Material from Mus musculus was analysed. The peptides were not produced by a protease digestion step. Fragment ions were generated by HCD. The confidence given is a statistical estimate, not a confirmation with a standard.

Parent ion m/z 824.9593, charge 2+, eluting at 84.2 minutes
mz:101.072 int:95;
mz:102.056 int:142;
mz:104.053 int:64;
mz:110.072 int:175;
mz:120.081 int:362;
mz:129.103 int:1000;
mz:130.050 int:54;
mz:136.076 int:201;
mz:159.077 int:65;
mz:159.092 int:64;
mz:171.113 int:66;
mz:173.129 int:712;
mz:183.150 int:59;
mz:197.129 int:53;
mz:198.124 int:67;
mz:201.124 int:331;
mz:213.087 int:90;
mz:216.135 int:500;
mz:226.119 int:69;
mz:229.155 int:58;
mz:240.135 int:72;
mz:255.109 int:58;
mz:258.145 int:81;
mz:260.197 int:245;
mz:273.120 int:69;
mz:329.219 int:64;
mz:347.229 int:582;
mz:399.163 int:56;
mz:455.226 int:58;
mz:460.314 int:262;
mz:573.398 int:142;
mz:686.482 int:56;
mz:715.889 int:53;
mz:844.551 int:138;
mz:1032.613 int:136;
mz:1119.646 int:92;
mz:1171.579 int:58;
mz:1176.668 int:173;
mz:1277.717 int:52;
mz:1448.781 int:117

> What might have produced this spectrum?
SLGGGTGSGMGTLLISKI
Confidence: fairly confident, 90%

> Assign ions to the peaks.
ion	m/z
y2	260.197
y3	347.229
y4	460.314
y5	573.398
y6	686.482
y8	844.551
y10	1032.613
y11	1119.646
y12	1176.668
y13	1277.717
y16	1448.781
b2	201.124
b3	258.145
y3-H2O	329.219
y16-H2O 2+	715.889
b3-H2O	240.135
b6-H2O	455.226
b14-H2O	1171.579
a2	173.129
int GT	159.077
int LG	171.113
int SK-H2O	198.124
int SK	216.135
int GGGT	273.120
Imm-M	104.053

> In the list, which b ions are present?
b2 and b3.

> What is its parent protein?
Tubulin beta-4A chain (Tubb4a, Q9D6F9), residues 138 to 155 (not unique: other genes encoding it, 5).